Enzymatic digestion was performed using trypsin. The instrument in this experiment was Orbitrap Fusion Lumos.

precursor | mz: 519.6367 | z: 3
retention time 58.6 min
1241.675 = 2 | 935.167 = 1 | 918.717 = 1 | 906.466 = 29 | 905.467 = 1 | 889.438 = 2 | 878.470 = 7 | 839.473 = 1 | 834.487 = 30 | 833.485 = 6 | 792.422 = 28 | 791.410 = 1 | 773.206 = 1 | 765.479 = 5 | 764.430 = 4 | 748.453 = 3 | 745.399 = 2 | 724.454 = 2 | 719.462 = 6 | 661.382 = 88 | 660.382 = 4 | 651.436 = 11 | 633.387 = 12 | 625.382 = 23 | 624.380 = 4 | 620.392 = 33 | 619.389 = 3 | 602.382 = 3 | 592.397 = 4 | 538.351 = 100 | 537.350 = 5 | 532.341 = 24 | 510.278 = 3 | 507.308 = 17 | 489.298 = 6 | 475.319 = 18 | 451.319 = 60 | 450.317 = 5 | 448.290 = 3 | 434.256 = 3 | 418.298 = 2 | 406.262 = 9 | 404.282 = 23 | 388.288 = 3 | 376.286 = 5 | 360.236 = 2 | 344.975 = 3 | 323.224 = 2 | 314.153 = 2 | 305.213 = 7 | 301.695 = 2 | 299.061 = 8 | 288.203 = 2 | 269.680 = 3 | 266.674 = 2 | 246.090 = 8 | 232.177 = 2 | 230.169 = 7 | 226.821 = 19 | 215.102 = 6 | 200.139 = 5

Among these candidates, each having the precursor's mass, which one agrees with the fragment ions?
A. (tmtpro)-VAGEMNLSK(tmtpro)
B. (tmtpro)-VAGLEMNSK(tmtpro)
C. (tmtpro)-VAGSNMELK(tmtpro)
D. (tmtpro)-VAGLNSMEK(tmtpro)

Answer: A ((tmtpro)-VAGEMNLSK(tmtpro)). Matches among the b and y ions: 11 for A, 6 for B, 4 for C and 4 for D.

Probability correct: 99%
Peak identities:
ion	m/z
y2	538.351
b4	661.382
y1	451.319
b6	906.466
b5	792.422
b3	532.341
b1	404.282
b2	475.319
a4	633.387
y3	651.436
int MN	246.090
tag ion	305.213
a6	878.470
a1	376.286
y4	765.479
a5	764.430
y4-NH3	748.453
y2++	269.680
b6-NH3	889.438